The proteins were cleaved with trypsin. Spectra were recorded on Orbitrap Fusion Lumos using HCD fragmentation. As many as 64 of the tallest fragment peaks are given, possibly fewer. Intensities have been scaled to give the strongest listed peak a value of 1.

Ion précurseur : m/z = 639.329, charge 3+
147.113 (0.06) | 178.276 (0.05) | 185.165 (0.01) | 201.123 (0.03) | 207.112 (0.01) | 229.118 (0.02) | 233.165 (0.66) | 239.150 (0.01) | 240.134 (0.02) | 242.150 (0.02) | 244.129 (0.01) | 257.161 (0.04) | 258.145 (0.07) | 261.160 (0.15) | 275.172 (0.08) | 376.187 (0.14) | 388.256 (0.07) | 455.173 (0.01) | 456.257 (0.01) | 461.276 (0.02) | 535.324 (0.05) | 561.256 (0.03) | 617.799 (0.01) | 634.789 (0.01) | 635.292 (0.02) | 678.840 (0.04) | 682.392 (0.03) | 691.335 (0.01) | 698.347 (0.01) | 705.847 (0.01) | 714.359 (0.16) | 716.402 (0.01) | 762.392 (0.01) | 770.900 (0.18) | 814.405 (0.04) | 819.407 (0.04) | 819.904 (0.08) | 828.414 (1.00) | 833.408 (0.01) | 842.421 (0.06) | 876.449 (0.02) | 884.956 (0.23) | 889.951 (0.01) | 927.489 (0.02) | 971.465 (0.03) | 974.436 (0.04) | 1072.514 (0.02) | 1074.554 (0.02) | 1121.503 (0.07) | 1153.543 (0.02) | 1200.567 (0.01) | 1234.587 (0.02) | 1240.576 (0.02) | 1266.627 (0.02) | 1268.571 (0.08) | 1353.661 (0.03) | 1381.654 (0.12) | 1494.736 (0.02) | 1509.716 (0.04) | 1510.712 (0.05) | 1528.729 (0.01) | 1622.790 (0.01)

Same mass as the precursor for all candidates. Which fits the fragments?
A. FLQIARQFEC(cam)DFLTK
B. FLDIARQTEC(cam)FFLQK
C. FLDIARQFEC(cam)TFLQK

The answer is B. The b and y ion matches total 4 for A, 23 for B and 17 for C.

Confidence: firm, 99%
Fragment matches: 147.113 y1 | 201.123 internal LD-CO | 229.118 internal LD | 233.165 a2 | 242.150 internal LQ | 257.161 y2-H2O | 258.145 y2-NH3 | 261.160 b2 | 275.172 y2 | 376.187 b3 | 388.256 y3 | 455.173 internal C(cam)FF | 456.257 internal DIAR | 535.324 y4 | 617.799 b10^2+ | 678.840 y10^2+ | 682.392 y5 | 691.335 b11^2+ | 705.847 y11-NH3^2+ | 714.359 y11^2+ | 716.402 b6 | 762.392 y12-NH3^2+ | 770.900 y12^2+ | 819.407 y13-H2O^2+ | 819.904 y13-NH3^2+ | 828.414 y13^2+ | 842.421 y6 | 884.956 y14^2+ | 971.465 y7 | 1072.514 y8 | 1074.554 b9 | 1200.567 y9 | 1234.587 b10 | 1353.661 a11 | 1381.654 b11 | 1510.712 b12-H2O | 1528.729 b12